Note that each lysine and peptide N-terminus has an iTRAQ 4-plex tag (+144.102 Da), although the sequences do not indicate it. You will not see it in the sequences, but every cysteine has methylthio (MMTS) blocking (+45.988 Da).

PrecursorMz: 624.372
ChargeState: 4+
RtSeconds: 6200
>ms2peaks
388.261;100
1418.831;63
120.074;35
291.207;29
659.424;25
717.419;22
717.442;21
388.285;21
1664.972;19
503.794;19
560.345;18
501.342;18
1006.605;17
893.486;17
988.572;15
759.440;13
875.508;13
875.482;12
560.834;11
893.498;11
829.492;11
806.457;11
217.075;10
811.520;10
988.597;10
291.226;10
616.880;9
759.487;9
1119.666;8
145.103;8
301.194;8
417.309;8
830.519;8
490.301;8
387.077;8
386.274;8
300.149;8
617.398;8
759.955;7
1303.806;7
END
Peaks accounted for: 388.261 -> y2 +PK, 501.342 -> y3 +L, 717.419 -> y5 +SE, 830.519 -> y6 +L, 417.309 -> b1 +K, 659.424 -> b3 +LE, 806.457 -> b4 +M(ox), 893.498 -> b5 +S, 503.794 -> b6 2+ +L, 1119.666 -> b7 +I, 560.345 -> b7 2+, 616.880 -> b8 2+ +L, 1303.806 -> b9 +A, 1418.831 -> b10 +D, 759.440 -> b11 2+ +V, 1664.972 -> b12 +F, 875.482 -> b5-H2O, 988.572 -> b6-H2O
Peptide call: KLEM(ox)SLILADVFLSELPK (0.99)
Mods: oxidation on M4
Formula: C107[13C]9H196N23[15N]3O31S
Monoisotopic mass: 2493.4494 Da
Matched intensity: 58%
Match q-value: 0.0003
Neutral mass: 2493.459 Da

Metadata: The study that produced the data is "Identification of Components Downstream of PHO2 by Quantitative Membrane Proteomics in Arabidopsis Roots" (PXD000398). In terms of species, the sample is from Arabidopsis thaliana. Sample details: material: root; fraction: SCX fraction 48. Peptides were produced with trypsin as the protease. These spectra were measured on TripleTOF 5600.